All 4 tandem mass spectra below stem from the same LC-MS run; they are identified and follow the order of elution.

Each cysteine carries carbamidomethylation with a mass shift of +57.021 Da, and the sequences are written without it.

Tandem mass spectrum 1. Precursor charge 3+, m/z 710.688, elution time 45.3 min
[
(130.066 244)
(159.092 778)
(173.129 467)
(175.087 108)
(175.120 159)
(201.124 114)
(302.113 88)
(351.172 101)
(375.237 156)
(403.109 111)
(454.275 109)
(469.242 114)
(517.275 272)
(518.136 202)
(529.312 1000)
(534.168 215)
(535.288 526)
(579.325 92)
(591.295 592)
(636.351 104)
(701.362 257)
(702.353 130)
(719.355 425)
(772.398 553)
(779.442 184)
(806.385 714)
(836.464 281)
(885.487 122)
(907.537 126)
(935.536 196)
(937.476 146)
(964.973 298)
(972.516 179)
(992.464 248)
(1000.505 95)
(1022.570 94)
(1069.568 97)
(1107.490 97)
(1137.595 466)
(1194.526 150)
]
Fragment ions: 175.120 y1; 375.237 y3; 201.124 b2; 454.275 b4; 779.442 b7; 836.464 b8; 935.536 b9; 1022.570 b10; 1137.595 b11; 173.129 a2; 907.537 a9; 579.325 int PRPID; 636.351 int PRPIDG; 159.092 W immonium
Call: SLPRPIDGVSDWSQGCSLR (0.99)

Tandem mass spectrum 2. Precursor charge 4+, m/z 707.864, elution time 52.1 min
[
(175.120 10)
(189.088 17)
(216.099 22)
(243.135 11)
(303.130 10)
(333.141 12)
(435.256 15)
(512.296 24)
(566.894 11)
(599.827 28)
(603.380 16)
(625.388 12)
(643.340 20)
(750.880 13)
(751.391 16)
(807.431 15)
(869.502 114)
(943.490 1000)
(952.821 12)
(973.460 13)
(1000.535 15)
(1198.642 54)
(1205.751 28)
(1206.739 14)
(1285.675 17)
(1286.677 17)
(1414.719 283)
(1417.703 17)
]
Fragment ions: 175.120 y1; 512.296 y4; 625.388 y5; 869.502 y7; 435.256 y7++; 1000.535 y8; 1198.642 y10; 599.827 y10++; 1285.675 y11; 643.340 y11++; 750.880 y13++; 807.431 y14++; 189.088 b2; 333.141 b4; 973.460 b11; 943.490 precursor+++; 1414.719 precursor++; 303.130 int SQS; 1286.677 y11 iso1
Call: STGSPASLASNLEISQSPTMPFLSLHR (0.90)

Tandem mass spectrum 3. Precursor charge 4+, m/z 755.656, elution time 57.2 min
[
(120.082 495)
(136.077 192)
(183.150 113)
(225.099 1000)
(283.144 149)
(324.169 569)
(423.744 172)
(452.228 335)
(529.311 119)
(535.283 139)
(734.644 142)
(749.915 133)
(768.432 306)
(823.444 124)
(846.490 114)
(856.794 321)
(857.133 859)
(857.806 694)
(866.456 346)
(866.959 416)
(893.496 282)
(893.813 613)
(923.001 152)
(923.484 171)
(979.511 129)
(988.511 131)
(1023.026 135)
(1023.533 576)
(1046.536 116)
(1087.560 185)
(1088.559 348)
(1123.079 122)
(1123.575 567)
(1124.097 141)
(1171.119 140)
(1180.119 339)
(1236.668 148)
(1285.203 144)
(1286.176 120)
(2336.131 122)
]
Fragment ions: 866.456 y14++; 923.001 y15++; 1023.026 y17++; 1087.560 y18++; 1123.079 y19++; 856.794 y22+++; 225.099 b2; 324.169 b3; 452.228 b4; 846.490 b8; 423.744 b8++; 1171.119 y20-NH3++; 120.082 F immonium; 857.133 y22+++ iso1; 866.959 y14++ iso1
Call: SHVQPLLAEAEISFTLMLTERRNHAR (0.90)

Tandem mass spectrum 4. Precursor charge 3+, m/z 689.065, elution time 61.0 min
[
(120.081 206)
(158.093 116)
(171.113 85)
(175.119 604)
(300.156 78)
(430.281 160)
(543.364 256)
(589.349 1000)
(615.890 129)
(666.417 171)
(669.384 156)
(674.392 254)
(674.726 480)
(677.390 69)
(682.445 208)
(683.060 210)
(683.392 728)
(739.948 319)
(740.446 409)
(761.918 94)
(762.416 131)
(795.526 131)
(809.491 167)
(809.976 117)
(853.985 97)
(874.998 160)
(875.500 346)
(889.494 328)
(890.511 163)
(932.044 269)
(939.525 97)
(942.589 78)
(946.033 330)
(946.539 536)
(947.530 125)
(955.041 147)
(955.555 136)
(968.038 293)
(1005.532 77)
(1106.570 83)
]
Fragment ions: 175.119 y1; 430.281 y4; 543.364 y5; 615.890 y11++; 666.417 y12++; 739.948 y13++; 589.349 y15+++; 171.113 b2; 300.156 b3; 1005.532 b9; 1106.570 b10; 761.918 b13++; 853.985 b15++; 889.494 b16++; 946.033 b17++; 158.093 y1-NH3; 682.445 y6-NH3; 795.526 y7-NH3; 942.589 y8-NH3; 809.491 y14-NH3++; 874.998 y15-NH3++; 939.525 y16-NH3++; 968.038 y17-NH3++; 683.060 precursor-H2O+++; 683.392 precursor-NH3+++; 120.081 F immonium; 740.446 y13++ iso1; 762.416 b13++ iso1; 946.539 b17++ iso1
Call: LGEMRFTLGTFLRLAALR (0.99)

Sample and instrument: The sample is from Homo sapiens. Proteins were subjected to digestion with trypsin. Acquired with HCD fragmentation.